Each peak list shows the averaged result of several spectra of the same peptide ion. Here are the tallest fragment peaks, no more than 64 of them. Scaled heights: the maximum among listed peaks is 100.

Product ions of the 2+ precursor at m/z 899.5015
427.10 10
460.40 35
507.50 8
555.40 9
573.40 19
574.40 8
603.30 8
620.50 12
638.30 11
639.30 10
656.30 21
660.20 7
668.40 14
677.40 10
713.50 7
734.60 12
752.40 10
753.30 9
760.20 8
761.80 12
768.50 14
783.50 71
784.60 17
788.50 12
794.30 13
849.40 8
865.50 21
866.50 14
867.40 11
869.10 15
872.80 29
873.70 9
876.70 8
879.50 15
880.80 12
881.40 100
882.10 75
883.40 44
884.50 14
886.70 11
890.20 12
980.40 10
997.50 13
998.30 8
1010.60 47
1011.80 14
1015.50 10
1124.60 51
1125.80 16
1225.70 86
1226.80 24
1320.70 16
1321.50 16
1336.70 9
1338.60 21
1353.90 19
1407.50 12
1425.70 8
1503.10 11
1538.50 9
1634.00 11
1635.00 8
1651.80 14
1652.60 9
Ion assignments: 427.10 is b4-H2O; 460.40 is y4; 555.40 is y5-H2O or b5-H2O; 573.40 is y5; 574.40 is y5 13C; 656.30 is b6-H2O; 668.40 is y6-H2O or y12-H2O^2; 677.40 is y12^2; 760.20 is a7; 783.50 is y7; 784.60 is y7 13C; 788.50 is b7; 879.50 is y8-H2O; 883.40 is b8-H2O; 884.50 is b8-H2O 13C; 997.50 is b9-H2O; 1010.60 is y9; 1015.50 is b9; 1124.60 is y10; 1225.70 is y11; 1226.80 is y11 13C; 1320.70 is b12-H2O; 1321.50 is b12-H2O 13C; 1336.70 is y12-NH3; 1338.60 is b12; 1353.90 is y12; 1425.70 is b13; 1651.80 is b15
Rank 1: EDSLQTNLNPLLSLIK (99%)
Chemical formula: C79H136N20O27
Calculated mass: 1796.9884 Da
Matched intensity: 53%
Bonds covered: 9 of 15

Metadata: Organism of origin: Schizosaccharomyces pombe. Fragmentation technique: CID. Expect fragment mass errors of up to 0.5 m/z.